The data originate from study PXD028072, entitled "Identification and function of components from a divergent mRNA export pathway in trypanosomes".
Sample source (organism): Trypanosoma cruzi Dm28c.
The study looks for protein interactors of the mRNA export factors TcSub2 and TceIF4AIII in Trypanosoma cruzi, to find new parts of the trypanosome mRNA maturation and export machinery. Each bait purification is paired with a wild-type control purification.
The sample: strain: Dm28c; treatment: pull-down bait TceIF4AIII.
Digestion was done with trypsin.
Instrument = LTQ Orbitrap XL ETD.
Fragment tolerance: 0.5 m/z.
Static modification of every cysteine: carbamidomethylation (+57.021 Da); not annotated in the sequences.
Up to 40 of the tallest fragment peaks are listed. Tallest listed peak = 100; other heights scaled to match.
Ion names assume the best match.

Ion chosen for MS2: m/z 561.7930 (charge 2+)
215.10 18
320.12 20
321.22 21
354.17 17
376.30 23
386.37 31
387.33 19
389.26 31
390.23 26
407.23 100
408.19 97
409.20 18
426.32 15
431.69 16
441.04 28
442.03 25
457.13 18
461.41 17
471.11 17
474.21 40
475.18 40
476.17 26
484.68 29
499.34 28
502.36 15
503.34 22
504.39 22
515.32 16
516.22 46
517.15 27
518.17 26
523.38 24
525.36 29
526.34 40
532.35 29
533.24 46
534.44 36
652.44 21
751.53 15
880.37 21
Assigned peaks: {"y(4)": 386.37, "y(5)": 523.38, "y(6)": 652.44, "y(7)": 751.53, "y(7)++": 376.30, "y(8)": 880.37, "y(8)++": 441.04, "b(4)": 471.11, "b(3)-H2O": 354.17, "a(2)": 215.10}
Ranked matches: {"EIEVEHPAAK": 0.98}
Formula: C49H79N13O17
Theoretical neutral mass: 1121.5717 Da
Precursor error: -0.2 ppm
Bonds covered: 5 of 9
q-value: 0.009
Source protein: CCT-theta (TCDM_05987, V5BD32)
Order taken from the database: E1-I2, P7-K10